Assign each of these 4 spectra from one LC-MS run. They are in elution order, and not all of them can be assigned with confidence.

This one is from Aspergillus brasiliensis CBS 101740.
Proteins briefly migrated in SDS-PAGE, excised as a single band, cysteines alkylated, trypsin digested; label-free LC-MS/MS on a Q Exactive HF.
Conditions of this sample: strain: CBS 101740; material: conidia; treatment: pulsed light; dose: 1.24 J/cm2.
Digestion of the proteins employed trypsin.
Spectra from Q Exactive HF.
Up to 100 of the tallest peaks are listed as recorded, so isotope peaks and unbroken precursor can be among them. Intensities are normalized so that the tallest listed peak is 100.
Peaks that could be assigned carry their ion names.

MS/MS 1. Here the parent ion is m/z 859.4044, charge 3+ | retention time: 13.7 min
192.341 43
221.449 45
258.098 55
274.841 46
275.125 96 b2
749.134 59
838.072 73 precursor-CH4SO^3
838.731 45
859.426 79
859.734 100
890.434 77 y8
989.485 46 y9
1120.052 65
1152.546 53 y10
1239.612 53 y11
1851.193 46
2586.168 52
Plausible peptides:
1. HHGIM(ox)IGM(ox)GQKDSYVGDEAQSKR | 0.60

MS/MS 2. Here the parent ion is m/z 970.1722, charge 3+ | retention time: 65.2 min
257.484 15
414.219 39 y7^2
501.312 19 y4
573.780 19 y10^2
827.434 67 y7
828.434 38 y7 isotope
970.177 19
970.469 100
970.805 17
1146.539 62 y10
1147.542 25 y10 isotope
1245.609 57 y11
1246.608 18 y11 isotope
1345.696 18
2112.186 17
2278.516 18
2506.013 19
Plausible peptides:
1. YTQSGGVRPFGISTLVVGFDPNDKTPR | 0.60

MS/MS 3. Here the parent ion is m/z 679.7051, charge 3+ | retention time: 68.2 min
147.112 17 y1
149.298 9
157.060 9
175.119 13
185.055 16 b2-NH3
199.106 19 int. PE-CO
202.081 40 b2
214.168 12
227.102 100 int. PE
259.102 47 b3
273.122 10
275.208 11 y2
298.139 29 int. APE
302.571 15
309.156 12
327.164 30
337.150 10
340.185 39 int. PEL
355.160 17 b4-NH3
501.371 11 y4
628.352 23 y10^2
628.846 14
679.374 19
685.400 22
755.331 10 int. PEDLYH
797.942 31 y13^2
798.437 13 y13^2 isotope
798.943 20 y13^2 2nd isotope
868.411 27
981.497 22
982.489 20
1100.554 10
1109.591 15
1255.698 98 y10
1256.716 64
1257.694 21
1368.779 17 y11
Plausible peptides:
1. SNGLAPELPEDLYHLIKK | 0.90
From protein: Small ribosomal subunit protein uS15 N-terminal domain-containing protein (ASPBRDRAFT_195114, A0A1L9UL05)

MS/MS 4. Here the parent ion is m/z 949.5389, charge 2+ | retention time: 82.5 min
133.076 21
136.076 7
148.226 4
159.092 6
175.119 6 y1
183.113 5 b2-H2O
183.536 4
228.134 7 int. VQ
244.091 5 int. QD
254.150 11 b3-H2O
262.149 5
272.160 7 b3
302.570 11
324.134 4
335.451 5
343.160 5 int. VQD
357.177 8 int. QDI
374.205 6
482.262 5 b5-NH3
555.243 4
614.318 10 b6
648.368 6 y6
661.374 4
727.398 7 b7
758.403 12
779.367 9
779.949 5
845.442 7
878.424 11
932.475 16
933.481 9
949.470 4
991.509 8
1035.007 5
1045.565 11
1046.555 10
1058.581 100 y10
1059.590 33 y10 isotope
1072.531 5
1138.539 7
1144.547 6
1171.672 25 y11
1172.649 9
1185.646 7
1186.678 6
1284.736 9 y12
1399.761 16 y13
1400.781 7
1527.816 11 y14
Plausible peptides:
1. ISAVQDIIPALEASTTLR | 0.90
From protein: Heat shock protein 60 (ASPBRDRAFT_47855, A0A1L9U6L5)